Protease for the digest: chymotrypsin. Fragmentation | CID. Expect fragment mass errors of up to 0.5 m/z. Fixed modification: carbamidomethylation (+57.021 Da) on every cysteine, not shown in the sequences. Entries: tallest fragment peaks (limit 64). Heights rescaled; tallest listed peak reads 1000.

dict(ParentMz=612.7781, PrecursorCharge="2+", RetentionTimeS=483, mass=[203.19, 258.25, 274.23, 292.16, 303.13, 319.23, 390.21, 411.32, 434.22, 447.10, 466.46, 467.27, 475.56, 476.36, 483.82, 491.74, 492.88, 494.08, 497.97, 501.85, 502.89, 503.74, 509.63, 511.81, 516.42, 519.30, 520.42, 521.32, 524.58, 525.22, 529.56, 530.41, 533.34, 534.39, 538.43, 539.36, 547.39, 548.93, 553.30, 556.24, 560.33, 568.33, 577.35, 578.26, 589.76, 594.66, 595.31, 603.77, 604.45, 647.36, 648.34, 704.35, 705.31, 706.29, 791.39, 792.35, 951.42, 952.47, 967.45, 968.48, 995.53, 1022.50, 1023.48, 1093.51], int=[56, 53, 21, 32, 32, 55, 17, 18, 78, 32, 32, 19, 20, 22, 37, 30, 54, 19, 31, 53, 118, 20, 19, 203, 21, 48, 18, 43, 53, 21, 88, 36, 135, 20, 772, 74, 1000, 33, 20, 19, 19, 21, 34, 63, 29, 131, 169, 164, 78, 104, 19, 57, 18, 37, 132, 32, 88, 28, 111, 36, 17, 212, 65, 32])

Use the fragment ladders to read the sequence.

A neutral mass of 1223.542 Da follows from the precursor at m/z 612.7781 with charge 2+.

Here is the y series, read from the C-terminus and starting from water plus a proton (19.018):
y2 203.19: +184.17 = a gap, perhaps A + L/I, or P + S
y3 274.23: +71.04 = A
y4 434.22: +159.99 = C(+57.02)
y5 521.32: +87.10 = S
y6 578.26: +56.94 = G
y7 706.29: +128.03 = K/Q
y9 967.45: +261.16 = a gap, perhaps C(+57.02) + T, or F + N, or M(+15.99) + N
Final y -> MH+: 257.10 = a gap, perhaps A + W, or C(+57.02) + P, or E + K/Q, or R + T

b ladder as read from the N-terminus, with a proton (1.007) as the base:
b2 258.25: +257.24 = a gap, perhaps A + W, or C(+57.02) + P, or E + K/Q, or R + T
b4 519.30: +261.05 = a gap, perhaps C(+57.02) + T, or F + N, or M(+15.99) + N
b5 647.36: +128.06 = K/Q
b6 704.35: +56.99 = G
b7 791.39: +87.04 = S
b8 951.42: +160.03 = C(+57.02)
b9 1022.50: +71.08 = A
b10 1093.51: +71.01 = A
The last b ion falls 113.03 short of MH+ minus water, which corresponds to L/I

The steps fix (257.24 Da)(261.05 Da)(K/Q)GSCAAL, where a mass stands for residues that they leave open. L is written for L/I.

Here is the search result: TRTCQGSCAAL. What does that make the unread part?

257.24 = TR (calculated 257.149)
261.05 = TC[+57.0215] (calculated 261.078)
Its calculated mass is 1223.539 Da, and the precursor gives 1223.542.

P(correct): 99%
Fragment annotation: 203.19 -> y_2; 258.25 -> b_2; 274.23 -> y_3; 434.22 -> y_4; 502.89 -> b_9-H2O 2+; 511.81 -> b_9 2+; 519.30 -> b_4; 520.42 -> b_4 isotope; 521.32 -> y_5; 538.43 -> b_10-H2O 2+; 547.39 -> b_10 2+; 560.33 -> y_6-H2O; 578.26 -> y_6; 603.77 -> parent-H2O 2+; 647.36 -> b_5; 648.34 -> b_5 isotope; 704.35 -> b_6; 705.31 -> b_6 isotope; 706.29 -> y_7; 791.39 -> b_7; 792.35 -> b_7 isotope; 951.42 -> b_8; 952.47 -> b_8 isotope; 967.45 -> y_9; 968.48 -> y_9 isotope; 1022.50 -> b_9; 1023.48 -> b_9 isotope; 1093.51 -> b_10